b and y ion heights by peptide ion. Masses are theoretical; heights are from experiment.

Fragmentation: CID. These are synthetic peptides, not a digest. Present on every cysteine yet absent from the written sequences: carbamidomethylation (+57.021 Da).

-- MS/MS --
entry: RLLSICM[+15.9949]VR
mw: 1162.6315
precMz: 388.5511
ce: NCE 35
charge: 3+
694.34 [2] = y5
583.39 [37] = b5
581.25 [100] = y4
504.27 [4] = y8²⁺
495.27 [10] = b8²⁺
470.31 [46] = b4
447.73 [1] = y7²⁺
445.73 [9] = b7²⁺
421.22 [36] = y3
391.19 [3] = y6²⁺
383.28 [6] = b3
372.22 [32] = b6²⁺
347.67 [22] = y5²⁺
292.20 [18] = b5²⁺
291.13 [57] = y4²⁺
274.19 [16] = y2
270.19 [4] = b2
235.66 [10] = b4²⁺
211.12 [2] = y3²⁺
175.12 [10] = y1

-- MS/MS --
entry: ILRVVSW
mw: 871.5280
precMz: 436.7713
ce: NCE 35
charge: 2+
759.45 [7] = y6
668.45 [68] = b6
646.37 [34] = y5
581.41 [100] = b5
490.27 [4] = y4
482.34 [8] = b4
391.20 [5] = y3
383.28 [10] = b3
334.73 [2] = b6²⁺
292.13 [87] = y2
227.18 [8] = b2
205.10 [42] = y1

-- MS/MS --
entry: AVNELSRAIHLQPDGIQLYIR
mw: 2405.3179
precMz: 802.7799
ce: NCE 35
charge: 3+
1332.74 [6] = b12
1315.74 [6] = y11
1204.68 [10] = b11
1202.65 [13] = y10
1118.61 [8] = y19²⁺
1116.61 [3] = b20²⁺
1091.60 [12] = b10
1074.59 [100] = y9
1061.59 [4] = y18²⁺
1060.07 [2] = b19²⁺
997.07 [6] = y17²⁺
978.54 [6] = b18²⁺
977.54 [5] = y8
954.54 [28] = b9
940.53 [7] = y16²⁺
921.99 [4] = b17²⁺
897.01 [3] = y15²⁺
862.51 [21] = y7
857.97 [4] = b16²⁺
841.45 [6] = b8
783.44 [3] = y13²⁺
772.91 [12] = b14²⁺
770.42 [9] = b7
726.90 [14] = y12²⁺
715.40 [2] = b13²⁺
692.41 [7] = y5
666.87 [93] = b12²⁺
658.37 [5] = y11²⁺
602.84 [31] = b11²⁺
601.83 [2] = y10²⁺
564.35 [2] = y4
546.30 [48] = b10²⁺
537.80 [9] = y9²⁺
527.28 [2] = b5
451.27 [3] = y3
414.20 [2] = b4
288.20 [1] = y2